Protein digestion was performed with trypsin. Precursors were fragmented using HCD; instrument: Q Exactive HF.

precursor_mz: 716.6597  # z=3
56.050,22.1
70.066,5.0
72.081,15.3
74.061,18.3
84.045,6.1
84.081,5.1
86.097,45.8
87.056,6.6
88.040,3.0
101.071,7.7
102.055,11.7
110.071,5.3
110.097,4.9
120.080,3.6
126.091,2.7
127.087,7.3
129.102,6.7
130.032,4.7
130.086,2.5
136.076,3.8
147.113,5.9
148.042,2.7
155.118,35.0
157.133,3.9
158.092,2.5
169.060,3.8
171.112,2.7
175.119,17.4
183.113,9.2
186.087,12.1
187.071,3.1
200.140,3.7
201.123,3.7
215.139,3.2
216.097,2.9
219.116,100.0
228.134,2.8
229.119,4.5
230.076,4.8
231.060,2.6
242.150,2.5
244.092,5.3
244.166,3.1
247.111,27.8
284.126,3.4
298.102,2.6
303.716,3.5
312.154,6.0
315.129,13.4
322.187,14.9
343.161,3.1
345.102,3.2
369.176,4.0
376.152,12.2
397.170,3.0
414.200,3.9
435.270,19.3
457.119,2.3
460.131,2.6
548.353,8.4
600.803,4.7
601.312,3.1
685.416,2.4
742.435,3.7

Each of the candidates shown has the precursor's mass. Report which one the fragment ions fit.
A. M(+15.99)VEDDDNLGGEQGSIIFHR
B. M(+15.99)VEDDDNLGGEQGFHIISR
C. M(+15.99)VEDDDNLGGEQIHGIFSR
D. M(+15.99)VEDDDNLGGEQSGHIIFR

D, peptide M(+15.99)VEDDDNLGGEQSGHIIFR.

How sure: 99%
Explained peaks:
imm. V 72.081
imm. E-H2O 84.045
imm. L/I 86.097
imm. N 87.056
imm. D 88.040
imm. Q 101.071
imm. E 102.055
imm. H 110.071
imm. F 120.080
y1-NH3 158.092
internal-GE-H2O 169.060
internal-LG 171.112
y1 175.119
b2-CH4SO 183.113
internal-GE 187.071
internal-NL-CO 200.140
internal-VE-CO 201.123
internal-QS 216.097
a2 219.116
internal-NL 228.134
internal-VE 229.119
internal-DN 230.076
internal-DD 231.060
internal-GGE 244.092
b2 247.111
b3-CH4SO 312.154
internal-GEQ 315.129
y2 322.187
internal-DNL 343.161
internal-DDN 345.102
b3 376.152
y3 435.270
internal-DDDN 460.131
y4 548.353
y11++ 600.803
y5 685.416
y6 742.435